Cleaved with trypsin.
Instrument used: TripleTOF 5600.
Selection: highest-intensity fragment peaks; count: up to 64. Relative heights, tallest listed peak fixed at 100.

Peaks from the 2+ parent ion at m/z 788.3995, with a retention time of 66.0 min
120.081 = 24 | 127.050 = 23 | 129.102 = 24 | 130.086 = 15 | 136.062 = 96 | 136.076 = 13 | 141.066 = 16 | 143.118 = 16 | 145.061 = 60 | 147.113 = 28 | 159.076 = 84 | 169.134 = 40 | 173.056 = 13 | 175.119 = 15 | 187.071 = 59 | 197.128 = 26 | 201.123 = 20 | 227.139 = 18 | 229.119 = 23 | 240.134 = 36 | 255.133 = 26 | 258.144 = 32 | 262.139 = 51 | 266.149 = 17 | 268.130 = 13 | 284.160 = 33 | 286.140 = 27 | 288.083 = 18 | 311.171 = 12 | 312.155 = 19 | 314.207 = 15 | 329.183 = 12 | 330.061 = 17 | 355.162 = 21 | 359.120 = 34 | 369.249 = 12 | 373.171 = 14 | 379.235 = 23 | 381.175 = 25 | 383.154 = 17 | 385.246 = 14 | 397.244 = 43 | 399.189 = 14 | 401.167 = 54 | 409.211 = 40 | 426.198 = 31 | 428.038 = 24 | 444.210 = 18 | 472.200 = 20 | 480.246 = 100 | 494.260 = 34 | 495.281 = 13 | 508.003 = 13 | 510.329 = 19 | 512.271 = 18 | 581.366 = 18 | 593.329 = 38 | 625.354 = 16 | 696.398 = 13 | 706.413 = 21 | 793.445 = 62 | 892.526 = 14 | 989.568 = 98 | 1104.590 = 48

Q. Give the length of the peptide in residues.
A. It has 15 residues.

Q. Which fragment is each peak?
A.
- 120.081: immonium F
- 129.102: y1-H2O
- 130.086: y1-NH3
- 147.113: y1
- 159.076: a2
- 187.071: b2
- 262.139: y2
- 266.149: int PVS-H2O
- 284.160: int PVS
- 286.140: int N(deam)GI
- 312.155: int DPV
- 314.207: int SLI
- 359.120: b4
- 385.246: int SLIA
- 397.244: int PVSL
- 399.189: int DPVS
- 401.167: int N(deam)GID
- 409.211: y3
- 444.210: a5
- 472.200: b5
- 480.246: y4
- 495.281: y9++
- 510.329: int PVSLI
- 581.366: int PVSLIA
- 593.329: y5
- 706.413: y6
- 793.445: y7
- 989.568: y9
- 1104.590: y10

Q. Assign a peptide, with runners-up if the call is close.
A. DAN(deam)GIDPVSLIAFDK
Match probability: 98%
Next best: n/a

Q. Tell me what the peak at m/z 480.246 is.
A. The peak at m/z 480.246 is y4: the last 4 residues (AFDK), charge 1+.